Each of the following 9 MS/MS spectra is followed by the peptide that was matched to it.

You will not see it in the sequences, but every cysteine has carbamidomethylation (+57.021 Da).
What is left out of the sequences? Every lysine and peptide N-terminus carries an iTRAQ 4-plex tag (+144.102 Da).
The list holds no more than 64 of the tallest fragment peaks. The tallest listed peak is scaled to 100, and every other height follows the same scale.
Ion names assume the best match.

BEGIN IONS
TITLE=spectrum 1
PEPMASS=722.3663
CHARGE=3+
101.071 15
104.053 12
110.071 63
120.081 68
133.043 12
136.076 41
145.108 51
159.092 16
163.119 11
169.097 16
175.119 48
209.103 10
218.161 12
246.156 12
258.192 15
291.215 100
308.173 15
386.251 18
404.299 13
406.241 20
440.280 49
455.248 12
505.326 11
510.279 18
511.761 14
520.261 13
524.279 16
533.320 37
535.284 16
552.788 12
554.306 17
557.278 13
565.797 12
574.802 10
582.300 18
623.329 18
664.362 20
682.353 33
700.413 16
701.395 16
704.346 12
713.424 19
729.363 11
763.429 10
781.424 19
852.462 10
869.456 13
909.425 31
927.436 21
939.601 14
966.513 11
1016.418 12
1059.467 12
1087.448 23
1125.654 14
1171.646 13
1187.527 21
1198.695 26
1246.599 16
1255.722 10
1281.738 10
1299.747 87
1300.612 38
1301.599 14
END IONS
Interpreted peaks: 291.215 = y1 +K | 406.241 = y2 +D | 535.284 = y3 +E | 682.353 = y4 +F | 781.424 = y5 +V | 852.462 = y6 +A | 308.173 = b1 +Y | 927.436 = b8 | 909.425 = b8-H2O | 104.053 = M immonium | 120.081 = F immonium | 136.076 = Y immonium | 145.108 = whole tag
Best match: YVTMGSGSLAAMAVFEDK
Posterior probability: 90%
Molecular formula: C90[13C]6H153N21[15N]2O29S2
Bonds covered: 8 of 17

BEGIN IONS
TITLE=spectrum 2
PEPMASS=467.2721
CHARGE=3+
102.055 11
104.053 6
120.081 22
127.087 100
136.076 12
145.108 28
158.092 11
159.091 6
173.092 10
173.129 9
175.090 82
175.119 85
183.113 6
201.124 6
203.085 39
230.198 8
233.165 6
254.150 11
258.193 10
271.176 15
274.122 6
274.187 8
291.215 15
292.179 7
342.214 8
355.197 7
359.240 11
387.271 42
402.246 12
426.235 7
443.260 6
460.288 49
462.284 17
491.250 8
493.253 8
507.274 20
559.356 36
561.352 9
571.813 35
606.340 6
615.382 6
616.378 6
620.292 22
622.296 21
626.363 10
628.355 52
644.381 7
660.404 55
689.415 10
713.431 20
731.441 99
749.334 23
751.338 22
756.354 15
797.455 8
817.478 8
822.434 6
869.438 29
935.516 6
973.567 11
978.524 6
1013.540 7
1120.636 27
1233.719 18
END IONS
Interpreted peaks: 175.119 = y1 +R | 274.187 = y2 +V | 387.271 = y3 +I | 571.813 = y10++ | 258.193 = b1 +I | 462.284 = b3 +FG | 561.352 = b4 +V | 1013.540 = b8 | 158.092 = y1-NH3 | 822.434 = y7-NH3 | 978.524 = y9-NH3 | 230.198 = a1 | 120.081 = F immonium | 145.108 = whole tag
Best match: IFGVTTLDIVR and a sodium ion in place of a proton (+21.982 Da), position not fixed by the fragments
Posterior probability: 90%

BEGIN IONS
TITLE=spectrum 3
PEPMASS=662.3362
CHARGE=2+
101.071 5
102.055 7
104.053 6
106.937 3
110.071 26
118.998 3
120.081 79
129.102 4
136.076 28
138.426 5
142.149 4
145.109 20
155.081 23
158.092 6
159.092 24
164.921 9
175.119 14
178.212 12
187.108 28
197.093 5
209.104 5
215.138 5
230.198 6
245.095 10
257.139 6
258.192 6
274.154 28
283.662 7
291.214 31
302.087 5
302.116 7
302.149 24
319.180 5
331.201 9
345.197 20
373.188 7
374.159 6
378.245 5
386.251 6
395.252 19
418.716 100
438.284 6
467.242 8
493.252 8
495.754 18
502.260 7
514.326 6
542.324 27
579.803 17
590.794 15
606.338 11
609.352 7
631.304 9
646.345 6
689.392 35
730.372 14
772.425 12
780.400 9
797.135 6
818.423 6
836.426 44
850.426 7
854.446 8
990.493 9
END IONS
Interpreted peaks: 187.108 = y2 +AP | 258.192 = b1 +L | 395.252 = b2 +H | 542.324 = b3 +F | 689.392 = b4 +F | 836.426 = b5 +M[+15.9949] | 418.716 = b5++ | 467.242 = b6++ +P | 990.493 = b7 +G | 495.754 = b7++ | 373.188 = y4-H2O | 772.425 = b5-CH4SO | 818.423 = b5-H2O | 230.198 = a1 | 514.326 = a3 | 155.081 = PG internal | 245.095 = M[+15.9949]P internal | 302.116 = M[+15.9949]PG internal | 302.149 = PGF internal | 104.053 = M immonium | 110.071 = H immonium | 120.081 = F immonium | 145.109 = whole tag
Best match: LHFFM[+15.9949]PGFAP
Posterior probability: 99%
Molecular formula: C63[13C]3H90N13[15N]O13S
Bonds covered: 8 of 9

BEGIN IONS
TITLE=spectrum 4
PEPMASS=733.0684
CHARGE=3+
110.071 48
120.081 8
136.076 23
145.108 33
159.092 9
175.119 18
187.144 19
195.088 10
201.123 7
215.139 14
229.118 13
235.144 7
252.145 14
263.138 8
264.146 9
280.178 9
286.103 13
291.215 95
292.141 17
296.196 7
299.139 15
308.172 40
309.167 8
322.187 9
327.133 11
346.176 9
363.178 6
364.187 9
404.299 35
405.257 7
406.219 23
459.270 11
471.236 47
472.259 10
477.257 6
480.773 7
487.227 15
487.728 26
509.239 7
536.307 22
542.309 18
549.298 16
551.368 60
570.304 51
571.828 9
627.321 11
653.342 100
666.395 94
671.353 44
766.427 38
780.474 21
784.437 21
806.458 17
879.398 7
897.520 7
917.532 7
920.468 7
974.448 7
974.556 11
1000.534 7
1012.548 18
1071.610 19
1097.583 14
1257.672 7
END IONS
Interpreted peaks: 291.215 = y1 +K | 404.299 = y2 +I | 551.368 = y3 +F | 666.395 = y4 +D | 480.773 = y6++ +HR[+0.9840] | 308.172 = b1 +Y | 471.236 = b2 +Y | 570.304 = b3 +V | 671.353 = b4 +T | 784.437 = b5 +I | 897.520 = b6 +I | 1012.548 = b7 +D | 806.458 = y5-NH3 | 472.259 = y6-NH3++ | 1000.534 = y7-NH3 | 1097.583 = y8-NH3 | 549.298 = y8-NH3++ | 653.342 = b4-H2O | 766.427 = b5-H2O | 280.178 = a1 | 542.309 = a3 | 187.144 = TI-CO internal | 195.088 = GH internal | 201.123 = VT internal | 215.139 = TI internal | 229.118 = ID internal | 235.144 = YV-CO internal | 263.138 = YV internal | 292.141 = PGH internal | 346.176 = YVT-H2O internal | 363.178 = APGH internal | 364.187 = YVT internal | 110.071 = H immonium | 120.081 = F immonium | 136.076 = Y immonium | 145.108 = whole tag
Best match: YYVTIIDAPGHR[+0.9840]DFIK
Posterior probability: 90%
Molecular formula: C98[13C]6H157N23[15N]2O27
Bonds covered: 12 of 15

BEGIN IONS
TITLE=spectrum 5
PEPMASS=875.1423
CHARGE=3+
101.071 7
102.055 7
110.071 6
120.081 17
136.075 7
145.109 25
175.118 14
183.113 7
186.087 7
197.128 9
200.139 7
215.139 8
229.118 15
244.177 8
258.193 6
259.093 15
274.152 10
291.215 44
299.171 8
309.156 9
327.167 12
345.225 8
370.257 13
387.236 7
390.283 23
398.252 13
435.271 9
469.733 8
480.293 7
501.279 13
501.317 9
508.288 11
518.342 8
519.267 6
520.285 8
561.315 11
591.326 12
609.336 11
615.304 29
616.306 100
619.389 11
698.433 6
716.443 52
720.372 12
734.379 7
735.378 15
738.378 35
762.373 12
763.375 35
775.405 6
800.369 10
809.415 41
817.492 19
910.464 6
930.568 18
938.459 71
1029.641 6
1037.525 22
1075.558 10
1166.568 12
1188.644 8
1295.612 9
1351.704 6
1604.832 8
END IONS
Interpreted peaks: 291.215 = y1 +K | 390.283 = y2 +V | 518.342 = y3 +Q | 619.389 = y4 +T | 716.443 = y5 +P | 817.492 = y6 +T | 930.568 = y7 +L | 1029.641 = y8 +V | 244.177 = b1 +V | 345.225 = b2 +T | 508.288 = b3 +Y | 609.336 = b4 +T | 738.378 = b5 +E | 809.415 = b6 +A | 938.459 = b7 +E | 1037.525 = b8 +V | 1166.568 = b9 +E | 1295.612 = b10 +E | 501.317 = y3-NH3 | 698.433 = y5-H2O | 591.326 = b4-H2O | 720.372 = b5-H2O | 480.293 = a3 | 910.464 = a7 | 186.087 = GQ internal | 197.128 = LT-H2O internal | 215.139 = LT internal | 229.118 = EV internal | 259.093 = EE internal | 299.171 = LGQ internal | 309.156 = PTQ-H2O internal | 327.167 = PTQ internal | 101.071 = Q immonium | 102.055 = E immonium | 136.075 = Y immonium | 145.109 = whole tag
Best match: VTYTEAEVEELGQVLTPTQVK with an M+1 precursor
Posterior probability: 99%
Molecular formula: C111[13C]6H192N26[15N]2O39
Bonds covered: 18 of 20

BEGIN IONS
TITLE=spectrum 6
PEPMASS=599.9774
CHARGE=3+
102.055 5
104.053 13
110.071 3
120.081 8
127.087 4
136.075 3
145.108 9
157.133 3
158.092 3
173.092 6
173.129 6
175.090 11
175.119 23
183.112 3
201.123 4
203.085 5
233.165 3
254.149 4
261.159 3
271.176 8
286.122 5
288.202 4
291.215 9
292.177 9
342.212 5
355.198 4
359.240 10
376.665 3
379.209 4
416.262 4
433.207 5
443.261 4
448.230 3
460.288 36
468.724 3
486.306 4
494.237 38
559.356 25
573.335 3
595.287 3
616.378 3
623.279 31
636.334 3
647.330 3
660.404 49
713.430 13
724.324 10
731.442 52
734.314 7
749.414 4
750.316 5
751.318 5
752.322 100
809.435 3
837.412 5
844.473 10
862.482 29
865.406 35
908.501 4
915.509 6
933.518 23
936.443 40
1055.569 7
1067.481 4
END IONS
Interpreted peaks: 175.119 = y1 +R | 288.202 = y2 +L | 359.240 = y3 +A | 460.288 = y4 +T | 559.356 = y5 +V | 660.404 = y6 +T | 731.442 = y7 +A | 862.482 = y8 +M | 933.518 = y9 +A | 292.177 = b1 +F | 379.209 = b2 +S | 494.237 = b3 +N[+0.9840] | 623.279 = b4 +E | 752.322 = b5 +E | 865.406 = b6 +I | 936.443 = b7 +A | 1067.481 = b8 +M | 158.092 = y1-NH3 | 271.176 = y2-NH3 | 342.212 = y3-NH3 | 443.261 = y4-NH3 | 713.430 = y7-H2O | 844.473 = y8-H2O | 915.509 = y9-H2O | 734.314 = b5-H2O | 595.287 = a4 | 724.324 = a5 | 837.412 = a6 | 173.092 = AT internal | 173.129 = TV-CO internal | 175.090 = AM-CO internal | 183.112 = TV-H2O internal | 201.123 = TV internal | 203.085 = AM internal | 102.055 = E immonium | 104.053 = M immonium | 120.081 = F immonium | 145.108 = whole tag
Best match: FSN[+0.9840]EEIAMATVTALR
Posterior probability: 99%
Molecular formula: C75[13C]3H128N19[15N]O26S
Bonds covered: 14 of 14

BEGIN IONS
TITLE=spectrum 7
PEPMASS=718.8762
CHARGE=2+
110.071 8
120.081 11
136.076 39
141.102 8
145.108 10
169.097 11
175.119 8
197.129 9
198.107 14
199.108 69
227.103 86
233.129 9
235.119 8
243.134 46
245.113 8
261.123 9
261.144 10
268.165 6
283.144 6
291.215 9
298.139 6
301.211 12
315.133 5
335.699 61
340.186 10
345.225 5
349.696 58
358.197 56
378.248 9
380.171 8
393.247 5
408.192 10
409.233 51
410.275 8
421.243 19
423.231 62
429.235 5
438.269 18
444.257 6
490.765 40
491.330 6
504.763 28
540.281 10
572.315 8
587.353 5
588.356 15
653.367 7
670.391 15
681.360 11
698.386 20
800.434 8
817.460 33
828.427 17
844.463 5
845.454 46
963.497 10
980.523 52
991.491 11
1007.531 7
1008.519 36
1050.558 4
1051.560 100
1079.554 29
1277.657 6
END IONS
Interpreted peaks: 261.144 = y2 +EL | 358.197 = y3 +P | 429.235 = y4 +A | 301.211 = b1 +R | 438.269 = b2 +H | 698.386 = b4 +PY | 845.454 = b5 +F | 423.231 = b5++ | 1008.519 = b6 +Y | 504.763 = b6++ | 1079.554 = b7 +A | 540.281 = b7++ | 243.134 = y2-H2O | 340.186 = y3-H2O | 421.243 = b2-NH3 | 681.360 = b4-NH3 | 828.427 = b5-NH3 | 991.491 = b6-NH3 | 410.275 = a2 | 670.391 = a4 | 817.460 = a5 | 980.523 = a6 | 1051.560 = a7 | 298.139 = APE internal | 408.192 = PYF internal | 110.071 = H immonium | 120.081 = F immonium | 136.076 = Y immonium | 145.108 = whole tag
Best match: RHPYFYAPEL
Posterior probability: 99%
Molecular formula: C67[13C]3H97N16[15N]O16
Bonds covered: 7 of 9

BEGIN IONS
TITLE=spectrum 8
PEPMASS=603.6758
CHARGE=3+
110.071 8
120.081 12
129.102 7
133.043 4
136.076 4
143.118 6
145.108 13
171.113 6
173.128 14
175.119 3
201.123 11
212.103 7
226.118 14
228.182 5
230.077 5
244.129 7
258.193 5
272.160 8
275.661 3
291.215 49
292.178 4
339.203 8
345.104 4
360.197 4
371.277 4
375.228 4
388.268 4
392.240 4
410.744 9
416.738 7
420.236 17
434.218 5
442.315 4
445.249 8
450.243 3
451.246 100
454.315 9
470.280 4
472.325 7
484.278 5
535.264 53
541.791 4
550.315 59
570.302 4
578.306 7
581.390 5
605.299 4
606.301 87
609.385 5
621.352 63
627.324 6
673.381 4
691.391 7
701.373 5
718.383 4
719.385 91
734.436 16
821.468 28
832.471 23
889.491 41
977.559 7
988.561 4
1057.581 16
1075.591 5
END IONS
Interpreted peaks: 291.215 = y1 +K | 451.246 = y2 +C | 550.315 = y3 +V | 275.661 = y3++ | 621.352 = y4 +A | 734.436 = y5 +L | 821.468 = y6 +S | 977.559 = y8 +GV | 292.178 = b1 +F | 420.236 = b3 +GA | 535.264 = b4 +N[+0.9840] | 606.301 = b5 +A | 719.385 = b6 +I | 832.471 = b7 +L | 889.491 = b8 +G | 988.561 = b9 +V | 1075.591 = b10 +S | 434.218 = y2-NH3 | 701.373 = b6-H2O | 1057.581 = b10-H2O | 392.240 = a3 | 578.306 = a5 | 691.391 = a6 | 143.118 = LG-CO internal | 171.113 = LG internal | 173.128 = SL-CO internal | 201.123 = SL internal | 226.118 = GVS-H2O internal | 244.129 = GVS internal | 272.160 = SLA internal | 120.081 = F immonium | 133.043 = C(cam) immonium | 145.108 = whole tag
Best match: FGAN[+0.9840]AILGVSLAVCK
Posterior probability: 99%
Molecular formula: C76[13C]6H137N19[15N]2O22S
Bonds covered: 13 of 14

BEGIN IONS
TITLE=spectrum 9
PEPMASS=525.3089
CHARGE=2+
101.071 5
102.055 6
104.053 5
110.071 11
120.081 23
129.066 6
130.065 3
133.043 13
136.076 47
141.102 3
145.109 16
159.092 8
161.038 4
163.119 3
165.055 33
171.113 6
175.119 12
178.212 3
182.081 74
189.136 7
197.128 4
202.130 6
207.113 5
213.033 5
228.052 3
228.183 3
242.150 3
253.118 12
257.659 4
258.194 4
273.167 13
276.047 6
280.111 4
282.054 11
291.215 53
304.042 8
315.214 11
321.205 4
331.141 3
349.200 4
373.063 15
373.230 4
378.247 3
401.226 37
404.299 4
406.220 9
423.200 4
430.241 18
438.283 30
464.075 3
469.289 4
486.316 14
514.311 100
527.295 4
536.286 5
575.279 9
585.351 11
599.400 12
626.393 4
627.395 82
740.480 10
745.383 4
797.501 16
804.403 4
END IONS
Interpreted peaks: 182.081 = y1 +Y | 253.118 = y2 +A | 273.167 = b1 +Q | 401.226 = b2 +Q | 514.311 = b3 +L | 627.395 = b4 +L | 740.480 = b5 +I | 797.501 = b6 +G | 373.230 = a2 | 486.316 = a3 | 599.400 = a4 | 129.066 = GA internal | 171.113 = IG internal | 242.150 = QL internal | 101.071 = Q immonium | 136.076 = Y immonium | 145.109 = whole tag
Best match: QQLLIGAY
Posterior probability: 99%
Molecular formula: C46[13C]3H80N11[15N]O13
Bonds covered: 7 of 7

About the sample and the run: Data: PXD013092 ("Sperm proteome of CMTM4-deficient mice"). Sample source (organism): Mus musculus. Recorded for this sample: material: sperm; itraq mix: Cmtm4 knockout and wild type. Proteolysis: trypsin. Tandem mass spectra were obtained on Q Exactive.